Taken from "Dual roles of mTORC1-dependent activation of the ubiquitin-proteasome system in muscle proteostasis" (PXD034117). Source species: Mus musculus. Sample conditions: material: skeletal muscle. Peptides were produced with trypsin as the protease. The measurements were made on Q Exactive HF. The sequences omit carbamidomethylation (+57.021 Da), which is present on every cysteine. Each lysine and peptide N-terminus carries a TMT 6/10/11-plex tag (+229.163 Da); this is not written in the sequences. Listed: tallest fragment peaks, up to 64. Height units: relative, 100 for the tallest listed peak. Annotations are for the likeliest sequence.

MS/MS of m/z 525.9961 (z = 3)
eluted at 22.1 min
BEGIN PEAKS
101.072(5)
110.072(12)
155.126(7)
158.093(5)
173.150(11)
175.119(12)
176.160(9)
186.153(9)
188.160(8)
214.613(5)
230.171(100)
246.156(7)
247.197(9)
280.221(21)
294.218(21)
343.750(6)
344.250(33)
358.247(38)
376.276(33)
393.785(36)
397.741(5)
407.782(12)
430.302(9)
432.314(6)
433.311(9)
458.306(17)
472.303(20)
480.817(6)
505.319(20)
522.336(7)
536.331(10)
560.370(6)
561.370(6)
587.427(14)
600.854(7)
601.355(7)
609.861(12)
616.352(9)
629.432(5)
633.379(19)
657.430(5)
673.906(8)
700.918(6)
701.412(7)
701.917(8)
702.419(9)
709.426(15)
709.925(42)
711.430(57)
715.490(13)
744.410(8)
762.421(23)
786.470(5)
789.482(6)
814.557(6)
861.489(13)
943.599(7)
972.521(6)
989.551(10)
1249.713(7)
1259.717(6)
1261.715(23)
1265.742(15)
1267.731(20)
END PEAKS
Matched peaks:
ion	m/z
whole tag	230.17
b2++	358.25
y1+	376.28
y4+	762.42
b1++	294.22
b4++	472.30
y2+	505.32
y3+	633.38
b1+	587.43
b2+	715.49
y5+	861.49
b3++	407.78
y6+	989.55
b5++	536.33
y3-NH3+	616.35
y4-H2O+	744.41
b6++ 13C	601.36
b6++	600.85
b4+	943.60
b3+	814.56
y6-NH3+	972.52
imm. Q	101.07
Best hit: KQVEQEK, confident
Mods: only the fixed ones
Elemental formula: C61[13C]12H125N14[15N]3O20
Calculated mass: 1574.9600 Da
Mass error: +4.1 ppm
Bond coverage: 6 of 6
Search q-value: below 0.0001